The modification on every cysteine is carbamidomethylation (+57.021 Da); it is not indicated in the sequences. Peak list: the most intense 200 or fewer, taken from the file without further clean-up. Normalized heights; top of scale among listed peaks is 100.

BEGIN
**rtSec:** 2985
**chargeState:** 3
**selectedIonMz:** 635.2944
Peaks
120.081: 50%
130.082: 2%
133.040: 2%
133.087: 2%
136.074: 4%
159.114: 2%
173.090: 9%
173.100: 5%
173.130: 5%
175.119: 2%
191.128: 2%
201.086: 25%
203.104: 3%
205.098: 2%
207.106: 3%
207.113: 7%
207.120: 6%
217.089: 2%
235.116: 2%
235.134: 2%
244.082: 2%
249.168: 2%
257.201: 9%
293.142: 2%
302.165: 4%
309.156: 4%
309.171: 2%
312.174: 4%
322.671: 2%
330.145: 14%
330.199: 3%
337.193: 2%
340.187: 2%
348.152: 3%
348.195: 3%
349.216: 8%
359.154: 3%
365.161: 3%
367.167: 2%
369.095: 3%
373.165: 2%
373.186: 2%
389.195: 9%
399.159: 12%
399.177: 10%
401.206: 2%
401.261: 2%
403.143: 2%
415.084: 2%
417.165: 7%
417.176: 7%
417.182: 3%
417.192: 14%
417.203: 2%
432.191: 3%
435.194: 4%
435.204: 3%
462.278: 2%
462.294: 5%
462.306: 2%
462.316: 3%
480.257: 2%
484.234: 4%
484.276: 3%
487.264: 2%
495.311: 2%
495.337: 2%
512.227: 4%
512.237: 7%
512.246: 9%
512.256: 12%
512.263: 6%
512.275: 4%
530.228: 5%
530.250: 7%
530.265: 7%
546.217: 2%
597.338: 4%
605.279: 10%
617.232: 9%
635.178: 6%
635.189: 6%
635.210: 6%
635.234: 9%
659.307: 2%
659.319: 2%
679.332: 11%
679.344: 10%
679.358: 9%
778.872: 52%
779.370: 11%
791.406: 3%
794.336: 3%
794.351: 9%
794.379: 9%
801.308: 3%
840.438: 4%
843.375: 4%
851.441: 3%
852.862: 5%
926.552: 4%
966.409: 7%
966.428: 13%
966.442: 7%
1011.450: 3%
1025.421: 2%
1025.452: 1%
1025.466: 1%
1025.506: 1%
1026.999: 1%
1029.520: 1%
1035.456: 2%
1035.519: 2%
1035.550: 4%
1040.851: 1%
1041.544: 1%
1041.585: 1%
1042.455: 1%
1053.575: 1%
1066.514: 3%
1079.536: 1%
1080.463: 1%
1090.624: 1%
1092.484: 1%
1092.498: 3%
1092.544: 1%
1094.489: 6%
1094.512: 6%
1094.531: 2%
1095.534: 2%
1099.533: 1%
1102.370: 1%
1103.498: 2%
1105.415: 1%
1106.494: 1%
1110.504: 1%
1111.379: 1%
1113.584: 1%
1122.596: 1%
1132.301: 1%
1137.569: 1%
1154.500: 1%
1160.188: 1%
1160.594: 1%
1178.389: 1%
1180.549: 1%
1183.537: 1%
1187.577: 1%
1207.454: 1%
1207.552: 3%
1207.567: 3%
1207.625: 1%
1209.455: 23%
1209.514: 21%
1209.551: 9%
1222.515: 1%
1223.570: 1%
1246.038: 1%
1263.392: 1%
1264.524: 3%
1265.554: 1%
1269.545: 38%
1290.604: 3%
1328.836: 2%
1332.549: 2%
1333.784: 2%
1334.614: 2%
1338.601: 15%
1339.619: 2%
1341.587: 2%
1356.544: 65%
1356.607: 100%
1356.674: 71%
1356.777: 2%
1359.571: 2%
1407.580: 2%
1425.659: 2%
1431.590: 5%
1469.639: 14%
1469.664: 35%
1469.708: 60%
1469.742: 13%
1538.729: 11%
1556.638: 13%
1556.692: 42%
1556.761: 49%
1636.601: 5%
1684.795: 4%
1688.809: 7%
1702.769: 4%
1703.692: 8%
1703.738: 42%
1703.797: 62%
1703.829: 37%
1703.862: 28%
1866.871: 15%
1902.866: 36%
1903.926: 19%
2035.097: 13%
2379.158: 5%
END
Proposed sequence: EAFSLFDKDGDGCITTK (98%)
Elemental formula: C82H126N20O30S | Theoretical neutral mass: 1902.8669 Da | Precursor mass error: -2.9 ppm | Explained intensity: 36% | Measured neutral mass: 1902.861 Da | Order taken from the database: E1-A2, D9-G10, G12-C13, T15-K17
Assignments: 349.216 = y3 | 462.294 = y4 | 679.344 = y6 | 794.379 = y7 | 966.428 = y9 | 1094.512 = y10 | 1209.551 = y11 | 605.279 = y11++ | 1356.607 = y12 | 1469.708 = y13 | 1556.761 = y14 | 778.872 = y14++ | 1703.797 = y15 | 201.086 = b2 | 348.152 = b3 | 435.194 = b4 | 1110.504 = b10 | 417.192 = y8-H2O++ | 1338.601 = y12-H2O | 1538.729 = y14-H2O | 330.145 = b3-H2O | 417.176 = b4-H2O | 530.265 = b5-H2O | 1092.498 = b10-H2O | 1207.552 = b11-H2O | 1264.524 = b12-H2O | 1265.554 = b12-NH3 | 173.090 = a2 | 348.195 = FSL internal | 432.191 = GCIT internal | 120.081 = Imm-F | 779.370 = y14++ iso1

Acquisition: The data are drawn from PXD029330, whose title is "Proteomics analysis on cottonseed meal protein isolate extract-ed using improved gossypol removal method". Organism of origin: Gossypium hirsutum. Sample conditions: material: cottonseed meal protein isolate; treatment: gossypol removal (phosphoric acid in ethanol). Proteolysis: trypsin. Instrument of acquisition: TripleTOF 6600.